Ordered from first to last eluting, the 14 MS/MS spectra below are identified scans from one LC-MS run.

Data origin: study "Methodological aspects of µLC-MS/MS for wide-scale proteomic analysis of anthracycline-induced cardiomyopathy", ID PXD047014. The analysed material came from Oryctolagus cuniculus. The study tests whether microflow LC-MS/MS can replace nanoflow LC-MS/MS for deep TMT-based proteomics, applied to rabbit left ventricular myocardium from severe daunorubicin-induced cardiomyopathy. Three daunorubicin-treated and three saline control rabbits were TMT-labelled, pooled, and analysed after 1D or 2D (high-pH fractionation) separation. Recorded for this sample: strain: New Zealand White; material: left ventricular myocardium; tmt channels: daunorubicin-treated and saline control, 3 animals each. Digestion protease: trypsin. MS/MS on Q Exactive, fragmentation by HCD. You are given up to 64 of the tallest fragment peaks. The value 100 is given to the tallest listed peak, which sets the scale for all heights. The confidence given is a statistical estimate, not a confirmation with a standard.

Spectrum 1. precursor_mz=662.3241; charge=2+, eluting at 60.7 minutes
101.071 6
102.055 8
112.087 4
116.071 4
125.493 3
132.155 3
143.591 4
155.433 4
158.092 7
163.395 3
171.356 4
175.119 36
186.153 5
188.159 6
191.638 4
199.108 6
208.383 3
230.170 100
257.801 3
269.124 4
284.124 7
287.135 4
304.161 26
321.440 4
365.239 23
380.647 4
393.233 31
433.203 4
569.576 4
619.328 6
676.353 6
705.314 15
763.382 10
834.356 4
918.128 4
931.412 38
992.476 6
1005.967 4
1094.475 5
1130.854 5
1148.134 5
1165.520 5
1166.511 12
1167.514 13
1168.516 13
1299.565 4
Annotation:
230.170 → cleaved tag
931.412 → y8
175.119 → y1
393.233 → b1
304.161 → y2
365.239 → a1
705.314 → y6
763.382 → b5
102.055 → imm. E
158.092 → y1-NH3
284.124 → int. PEG
676.353 → b4
619.328 → b3
101.071 → imm. Q
287.135 → y2-NH3
834.356 → y7
112.087 → imm. R-NH3
433.203 → y3
Best match: [+229.1629]-YPEGSQEER
Estimated probability: 99%
Modified residues: a TMT 6/10/11-plex tag on the N-terminus
Calculated monoisotopic mass: 1322.6305 Da
Explained intensity: 70%
Bonds covered: 8 of 8
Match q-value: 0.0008
Protein: Protein-glutamine gamma-glutamyltransferase 2 (TGM2, A0A5F9DES5)
Position in protein: 597-605
Order not fixed by the main ion series: none

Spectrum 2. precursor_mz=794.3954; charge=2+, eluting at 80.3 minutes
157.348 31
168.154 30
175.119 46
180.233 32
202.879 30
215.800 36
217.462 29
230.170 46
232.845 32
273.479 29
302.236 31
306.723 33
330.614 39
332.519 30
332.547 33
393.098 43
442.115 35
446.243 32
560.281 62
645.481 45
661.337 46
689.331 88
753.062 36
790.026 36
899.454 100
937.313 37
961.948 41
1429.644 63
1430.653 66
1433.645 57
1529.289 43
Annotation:
899.454 → b6
689.331 → b4
560.281 → b3
661.337 → a4
230.170 → cleaved tag
175.119 → y1
446.243 → b2
Best match: [+229.1629]-SENEPIENEAAR
Estimated probability: 90%
Modified residues: a TMT 6/10/11-plex tag on the N-terminus
Calculated monoisotopic mass: 1586.7739 Da
Explained intensity: 31%
Bonds covered: 5 of 11
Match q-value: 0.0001
Protein: Succinate--CoA ligase [GDP-forming] subunit beta, mitochondrial (SUCLG2, A0A5F9D3E7)
Position in protein: 291-302
Order not fixed by the main ion series: S1-E2, P5-I6, E7-A11

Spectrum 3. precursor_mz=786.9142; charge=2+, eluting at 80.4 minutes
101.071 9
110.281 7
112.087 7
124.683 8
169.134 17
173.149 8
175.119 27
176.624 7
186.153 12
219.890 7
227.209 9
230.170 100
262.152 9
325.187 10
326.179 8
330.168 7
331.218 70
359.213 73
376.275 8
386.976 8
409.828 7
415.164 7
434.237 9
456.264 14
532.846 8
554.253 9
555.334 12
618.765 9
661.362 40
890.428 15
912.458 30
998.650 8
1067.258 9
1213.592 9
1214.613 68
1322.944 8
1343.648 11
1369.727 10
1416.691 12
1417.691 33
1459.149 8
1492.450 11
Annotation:
230.170 → cleaved tag
359.213 → b1
331.218 → a1
1214.613 → y12
661.362 → y6
912.458 → b7
175.119 → y1
890.428 → y9
456.264 → b2
555.334 → b3
325.187 → int. PVQ
101.071 → imm. Q
434.237 → y4
554.253 → int. PVQGGD
262.152 → y2
112.087 → imm. R-NH3
Best match: [+229.1629]-EPVQGGDVQATSR
Estimated probability: 99%
Modified residues: a TMT 6/10/11-plex tag on the N-terminus
Calculated monoisotopic mass: 1571.8106 Da
Explained intensity: 66%
Bonds covered: 8 of 12
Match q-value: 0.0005
Protein: Xin actin binding repeat containing 1 (XIRP1, G1U037)
Position in protein: 116-128
Order not fixed by the main ion series: G5-D7, V8-Q9, A10-T11

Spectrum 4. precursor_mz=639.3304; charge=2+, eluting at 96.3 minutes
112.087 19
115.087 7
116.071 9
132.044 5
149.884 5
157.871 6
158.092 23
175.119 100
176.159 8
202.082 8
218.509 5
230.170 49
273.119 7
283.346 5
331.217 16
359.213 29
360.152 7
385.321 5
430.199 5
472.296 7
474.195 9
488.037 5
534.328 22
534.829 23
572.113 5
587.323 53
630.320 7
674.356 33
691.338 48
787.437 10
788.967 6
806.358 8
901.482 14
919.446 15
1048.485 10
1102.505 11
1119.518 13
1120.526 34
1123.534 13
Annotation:
175.119 → y1
587.323 → b3
230.170 → cleaved tag
691.338 → y6
674.356 → b4
359.213 → b1
158.092 → y1-NH3
112.087 → imm. R-NH3
331.217 → a1
919.446 → y8
901.482 → b6
787.437 → b5
474.195 → y4-NH3
202.082 → int. NS
806.358 → y7
273.119 → y2-NH3
630.320 → precursor-H2O^2
360.152 → y3-NH3
472.296 → b2
Best match: [+229.1629]-ELDSLNSDR
Estimated probability: 99%
Modified residues: a TMT 6/10/11-plex tag on the N-terminus
Calculated monoisotopic mass: 1276.6462 Da
Explained intensity: 69%
Bonds covered: 7 of 8
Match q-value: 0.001
Protein: D-beta-hydroxybutyrate dehydrogenase, mitochondrial (BDH1, G1SZ23)
Position in protein: 98-106
Order not fixed by the main ion series: S7-D8

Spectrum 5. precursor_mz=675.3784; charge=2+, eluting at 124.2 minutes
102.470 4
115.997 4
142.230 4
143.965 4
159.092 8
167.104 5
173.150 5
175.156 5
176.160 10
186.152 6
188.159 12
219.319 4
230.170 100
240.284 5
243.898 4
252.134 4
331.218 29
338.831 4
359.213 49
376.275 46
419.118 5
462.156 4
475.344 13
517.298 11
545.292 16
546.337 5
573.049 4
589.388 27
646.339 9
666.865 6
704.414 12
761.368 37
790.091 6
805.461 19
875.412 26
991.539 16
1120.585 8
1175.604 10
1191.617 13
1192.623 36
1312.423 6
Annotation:
230.170 → cleaved tag
359.213 → b1
376.275 → y1
761.368 → b4
331.218 → a1
589.388 → y3
875.412 → b5
805.461 → y5
991.539 → y6
545.292 → b2
475.344 → y2
704.414 → y4
517.298 → a2
646.339 → b3
159.092 → imm. W
666.865 → precursor-NH3^2
Best match: [+229.1629]-EWTDNVK[+229.1629]
Estimated probability: 99%
Modified residues: a TMT 6/10/11-plex tag on the N-terminus and a TMT 6/10/11-plex tag on K7
Calculated monoisotopic mass: 1348.7393 Da
Explained intensity: 70%
Bonds covered: 6 of 6
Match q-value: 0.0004
Protein: Aspartate aminotransferase (GOT1, A0A5F9CJY4)
Position in protein: 348-354
Order not fixed by the main ion series: none

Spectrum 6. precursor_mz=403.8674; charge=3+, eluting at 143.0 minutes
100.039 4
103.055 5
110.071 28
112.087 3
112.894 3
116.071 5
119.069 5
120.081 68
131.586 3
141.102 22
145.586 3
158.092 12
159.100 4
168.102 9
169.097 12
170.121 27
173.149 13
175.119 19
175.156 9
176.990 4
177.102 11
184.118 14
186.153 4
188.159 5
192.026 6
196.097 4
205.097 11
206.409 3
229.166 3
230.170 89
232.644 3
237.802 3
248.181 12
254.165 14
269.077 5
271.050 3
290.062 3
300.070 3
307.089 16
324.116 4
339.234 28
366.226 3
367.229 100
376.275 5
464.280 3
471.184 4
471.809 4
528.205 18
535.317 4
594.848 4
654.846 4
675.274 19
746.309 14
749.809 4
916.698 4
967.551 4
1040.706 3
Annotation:
367.229 → b1
230.170 → cleaved tag
120.081 → imm. F
110.071 → imm. H
339.234 → a1
141.102 → int. PA-CO
675.274 → y5
175.119 → y1
528.205 → y4
307.089 → y2-NH3
746.309 → y6
184.118 → b1^2
158.092 → y1-NH3
169.097 → int. PA
205.097 → int. FG
177.102 → int. FG-CO
535.317 → b3
471.184 → y3
324.116 → y2
464.280 → b2
232.644 → b2^2
112.087 → imm. R-NH3
Best match: [+229.1629]-HPAFGFC[+45.9877]R
Estimated probability: 99%
Modified residues: a TMT 6/10/11-plex tag on the N-terminus and methylthio (MMTS) blocking on C7
Calculated monoisotopic mass: 1208.5786 Da
Explained intensity: 72%
Bonds covered: 7 of 7
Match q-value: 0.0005
Protein: Histidine-rich glycoprotein (HRG, Q28640)
Position in protein: 201-208
Order not fixed by the main ion series: none

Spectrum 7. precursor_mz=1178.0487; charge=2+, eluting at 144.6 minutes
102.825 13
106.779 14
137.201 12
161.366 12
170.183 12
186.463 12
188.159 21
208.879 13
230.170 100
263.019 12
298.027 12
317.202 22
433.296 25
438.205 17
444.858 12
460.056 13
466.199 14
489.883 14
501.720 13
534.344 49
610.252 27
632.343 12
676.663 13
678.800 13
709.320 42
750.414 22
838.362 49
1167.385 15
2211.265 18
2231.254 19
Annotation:
230.170 → cleaved tag
838.362 → b6
534.344 → y3
709.320 → b5
610.252 → b4
433.296 → y2
750.414 → y5
317.202 → b1
438.205 → a2
466.199 → b2
632.343 → y4-NH3
Best match: [+229.1629]-SC[+45.9877]SGVEFSTSGSSNTDTGK[+229.1629]
Estimated probability: 90%
Modified residues: a TMT 6/10/11-plex tag on the N-terminus, methylthio (MMTS) blocking on C2 and a TMT 6/10/11-plex tag on K19
Calculated monoisotopic mass: 2354.0772 Da
Explained intensity: 59%
Bonds covered: 8 of 18
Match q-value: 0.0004
Protein: Non-selective voltage-gated ion channel VDAC2 (VDAC2, P68003)
Position in protein: 46-64
Order not fixed by the main ion series: S3-G4, F7-N14, T15-D16, G18-K19

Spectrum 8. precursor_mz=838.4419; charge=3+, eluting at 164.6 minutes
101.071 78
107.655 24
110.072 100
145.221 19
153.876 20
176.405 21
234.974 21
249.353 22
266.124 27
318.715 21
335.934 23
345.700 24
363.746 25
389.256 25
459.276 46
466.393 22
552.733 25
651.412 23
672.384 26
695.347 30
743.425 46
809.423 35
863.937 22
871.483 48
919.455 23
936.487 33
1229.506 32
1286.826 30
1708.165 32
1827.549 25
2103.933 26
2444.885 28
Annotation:
110.072 → imm. H
101.071 → imm. Q
871.483 → b6
743.425 → b5
459.276 → b2
936.487 → y8
695.347 → y6
672.384 → b4
919.455 → y8-NH3
Best match: [+229.1629]-TQVNAQAEQLQHQLAGYTQR
Estimated probability: 90%
Modified residues: a TMT 6/10/11-plex tag on the N-terminus
Calculated monoisotopic mass: 2512.2985 Da
Explained intensity: 43%
Bonds covered: 6 of 19
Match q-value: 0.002
Protein: Apolipoprotein A-IV (APOA4, B7NZM0)
Position in protein: 144-163
Order not fixed by the main ion series: T1-Q2, V3-N4, A7-H12, Q13-L14, A15-R20

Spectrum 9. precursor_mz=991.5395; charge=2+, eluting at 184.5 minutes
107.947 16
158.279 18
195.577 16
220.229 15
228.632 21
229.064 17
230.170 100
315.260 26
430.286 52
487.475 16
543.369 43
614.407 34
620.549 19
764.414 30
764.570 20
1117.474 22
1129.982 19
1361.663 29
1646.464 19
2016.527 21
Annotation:
230.170 → cleaved tag
430.286 → b2
543.369 → b3
614.407 → b4
764.414 → y4
315.260 → a1
Best match: [+229.1629]-ISLAPYTQDMQEK[+229.1629]
Estimated probability: 90%
Modified residues: a TMT 6/10/11-plex tag on the N-terminus and a TMT 6/10/11-plex tag on K13
Calculated monoisotopic mass: 1981.0596 Da
Explained intensity: 52%
Bonds covered: 4 of 12
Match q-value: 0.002
Protein: Apolipoprotein A-IV (APOA4, B7NZM0)
Position in protein: 221-233
Order not fixed by the main ion series: I1-S2, P5-D9, M10-K13

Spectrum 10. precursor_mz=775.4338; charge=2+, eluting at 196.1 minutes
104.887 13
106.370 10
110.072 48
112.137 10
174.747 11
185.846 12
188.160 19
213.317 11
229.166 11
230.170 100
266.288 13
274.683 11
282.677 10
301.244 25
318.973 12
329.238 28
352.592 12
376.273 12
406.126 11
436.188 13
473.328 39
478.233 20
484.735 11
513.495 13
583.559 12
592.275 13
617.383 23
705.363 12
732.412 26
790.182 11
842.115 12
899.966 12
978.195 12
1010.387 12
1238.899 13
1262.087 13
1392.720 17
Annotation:
230.170 → cleaved tag
473.328 → y2
329.238 → b1
732.412 → y5
301.244 → a1
617.383 → y4
478.233 → b2
592.275 → b3
376.273 → y1
705.363 → b4
Best match: [+229.1629]-VC[+45.9877]NLIDSGPK[+229.1629]
Estimated probability: 90%
Modified residues: a TMT 6/10/11-plex tag on the N-terminus, methylthio (MMTS) blocking on C2 and a TMT 6/10/11-plex tag on K10
Calculated monoisotopic mass: 1548.8410 Da
Explained intensity: 45%
Bonds covered: 8 of 9
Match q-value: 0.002
Protein: Methylmalonate-semialdehyde/malonate-semialdehyde dehydrogenase [acylating], mitochondrial (ALDH6A1, A0A5F9CR73)
Position in protein: 399-408
Order not fixed by the main ion series: S7-G8

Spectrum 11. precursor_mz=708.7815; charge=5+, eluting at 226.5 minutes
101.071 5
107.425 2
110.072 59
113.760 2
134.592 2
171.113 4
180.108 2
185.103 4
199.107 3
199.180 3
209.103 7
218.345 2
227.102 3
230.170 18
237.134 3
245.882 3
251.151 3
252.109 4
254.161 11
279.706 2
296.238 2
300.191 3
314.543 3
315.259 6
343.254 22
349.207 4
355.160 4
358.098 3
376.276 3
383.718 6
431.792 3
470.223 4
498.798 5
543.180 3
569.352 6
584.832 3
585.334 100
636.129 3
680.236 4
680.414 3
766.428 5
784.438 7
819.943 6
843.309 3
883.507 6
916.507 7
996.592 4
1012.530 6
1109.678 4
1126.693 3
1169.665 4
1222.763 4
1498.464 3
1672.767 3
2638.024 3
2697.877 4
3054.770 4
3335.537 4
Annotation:
585.334 → y7^2
110.072 → imm. H
343.254 → b1
230.170 → cleaved tag
254.161 → int. PR
209.103 → int. HA
784.438 → b5
916.507 → y5
819.943 → y12^2
569.352 → b3
883.507 → b6
315.259 → a1
766.428 → b5-H2O
101.071 → imm. Q
1109.678 → b8
996.592 → b7
1222.763 → b9
355.160 → int. PEQ
252.109 → int. HN
171.113 → int. PT-CO
470.223 → int. PTGVD
1169.665 → y7
680.414 → b10^2
199.107 → int. PT
376.276 → y1
251.151 → int. LH
358.098 → int. HAC[+45.9877]
227.102 → int. PE
300.191 → int. SVL
Best match: [+229.1629]-IPEQSVLLLHAC[+45.9877]AHNPTGVDPRPEQWK[+229.1629]
Estimated probability: 90%
Modified residues: a TMT 6/10/11-plex tag on the N-terminus, methylthio (MMTS) blocking on C12 and a TMT 6/10/11-plex tag on K27
Calculated monoisotopic mass: 3538.8583 Da
Explained intensity: 77%
Bonds covered: 12 of 26
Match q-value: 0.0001
Order not fixed by the main ion series: P2-E3, Q4-S5, A11-N15, P16-D20, P21-R22, P23-W26

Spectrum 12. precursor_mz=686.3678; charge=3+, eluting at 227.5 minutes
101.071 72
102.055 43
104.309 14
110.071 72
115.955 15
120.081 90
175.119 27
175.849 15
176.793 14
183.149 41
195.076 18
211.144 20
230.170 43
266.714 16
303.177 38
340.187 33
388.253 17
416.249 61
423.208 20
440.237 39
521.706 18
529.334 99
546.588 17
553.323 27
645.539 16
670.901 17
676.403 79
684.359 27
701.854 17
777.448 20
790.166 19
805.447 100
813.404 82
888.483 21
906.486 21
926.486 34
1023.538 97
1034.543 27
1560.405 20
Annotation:
805.447 → b4
529.334 → b2
1023.538 → y8
120.081 → imm. F
813.404 → y6
676.403 → b3
101.071 → imm. Q
110.071 → imm. H
416.249 → b1
230.170 → cleaved tag
102.055 → imm. E
183.149 → int. PL-CO
440.237 → y3
303.177 → y2
926.486 → y7
340.187 → int. PLE
175.119 → y1
684.359 → y5
1034.543 → b6
553.323 → y4
888.483 → b5-H2O
906.486 → b5
423.208 → y3-NH3
211.144 → int. PL
777.448 → a4
388.253 → a1
Best match: [+229.1629]-WLFETQPLEMIHQR
Estimated probability: 99%
Modified residues: a TMT 6/10/11-plex tag on the N-terminus
Calculated monoisotopic mass: 2056.0767 Da
Explained intensity: 85%
Bonds covered: 13 of 13
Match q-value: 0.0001
Protein: Xin actin binding repeat containing 1 (XIRP1, G1U037)
Position in protein: 413-426
Order not fixed by the main ion series: none

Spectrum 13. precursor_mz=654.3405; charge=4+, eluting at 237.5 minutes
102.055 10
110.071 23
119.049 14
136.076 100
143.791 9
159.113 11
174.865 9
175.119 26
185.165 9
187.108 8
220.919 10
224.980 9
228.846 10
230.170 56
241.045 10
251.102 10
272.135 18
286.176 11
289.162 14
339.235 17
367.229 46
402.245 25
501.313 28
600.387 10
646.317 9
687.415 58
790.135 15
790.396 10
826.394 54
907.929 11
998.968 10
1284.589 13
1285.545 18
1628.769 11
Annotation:
136.076 → imm. Y
687.415 → y6
230.170 → cleaved tag
826.394 → b12^2
367.229 → b1
501.313 → y4
175.119 → y1
402.245 → y3
110.071 → imm. H
272.135 → y2-NH3
339.235 → a1
289.162 → y2
907.929 → b13^2
286.176 → int. SVV
159.113 → int. SV-CO
600.387 → y5
998.968 → b15-H2O^2
102.055 → imm. E
646.317 → b9-NH3^2
187.108 → int. SV
Best match: [+229.1629]-HPEAERLPC[+45.9877]VEDYLSVVLNR
Estimated probability: 90%
Modified residues: a TMT 6/10/11-plex tag on the N-terminus and methylthio (MMTS) blocking on C9
Calculated monoisotopic mass: 2613.3246 Da
Explained intensity: 78%
Bonds covered: 9 of 19
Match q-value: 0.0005
Protein: Albumin (ALB, P49065)
Position in protein: 464-483
Order not fixed by the main ion series: P2-D12

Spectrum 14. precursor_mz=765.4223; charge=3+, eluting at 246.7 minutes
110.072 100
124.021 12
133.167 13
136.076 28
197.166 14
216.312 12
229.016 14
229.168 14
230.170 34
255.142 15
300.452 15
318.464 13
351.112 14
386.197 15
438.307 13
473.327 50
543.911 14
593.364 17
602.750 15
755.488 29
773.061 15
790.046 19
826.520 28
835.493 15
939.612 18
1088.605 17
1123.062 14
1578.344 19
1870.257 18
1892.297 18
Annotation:
110.072 → imm. H
473.327 → y2
230.170 → cleaved tag
755.488 → b5
826.520 → b6
136.076 → imm. Y
939.612 → b7
1088.605 → b8
835.493 → y5
Best match: [+229.1629]-LILADALC[+45.9877]YAHTFNPK[+229.1629]
Estimated probability: 90%
Modified residues: a TMT 6/10/11-plex tag on the N-terminus, methylthio (MMTS) blocking on C8 and a TMT 6/10/11-plex tag on K16
Calculated monoisotopic mass: 2293.2369 Da
Explained intensity: 50%
Bonds covered: 6 of 15
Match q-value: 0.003
Protein: Cytosol aminopeptidase (LAP3, G1SFP0)
Position in protein: 369-384
Order not fixed by the main ion series: L1-D5, Y9-H11, T12-N14, P15-K16